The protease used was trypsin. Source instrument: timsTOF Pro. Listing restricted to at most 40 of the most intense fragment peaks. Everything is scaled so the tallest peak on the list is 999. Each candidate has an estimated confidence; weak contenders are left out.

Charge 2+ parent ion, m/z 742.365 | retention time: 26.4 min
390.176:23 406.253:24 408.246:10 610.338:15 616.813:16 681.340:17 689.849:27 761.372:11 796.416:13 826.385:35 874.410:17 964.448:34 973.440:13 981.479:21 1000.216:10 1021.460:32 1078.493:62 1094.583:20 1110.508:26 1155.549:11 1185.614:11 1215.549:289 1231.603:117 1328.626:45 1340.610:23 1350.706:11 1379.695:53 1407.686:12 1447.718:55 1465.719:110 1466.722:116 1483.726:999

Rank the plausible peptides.
[+42.0106]-LLHGFNAEGIHFS
P(correct): 0.85
Other candidates: none

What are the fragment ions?
390.18 (y3); 406.25 (b3); 610.34 (b5); 681.34 (b12-NH3^2); 689.85 (b12^2); 874.41 (y8); 964.45 (b9-NH3); 981.48 (b9); 1021.46 (y9); 1078.49 (y10); 1094.58 (b10); 1215.55 (y11); 1231.60 (b11); 1328.63 (y12); 1483.73 (precursor)

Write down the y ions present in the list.
y3, y8, y9, y10, y11 and y12.

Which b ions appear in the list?
b3, b5, b9, b10, b11 and b12.

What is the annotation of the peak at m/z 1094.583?
At m/z 1094.583: b10, corresponding to the first 10 residues (LLHGFNAEGI), charge 1+.

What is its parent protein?
Dimethyladenosine transferase (DIMT1, Q9UNQ2, Homo sapiens), residues 301 to 313.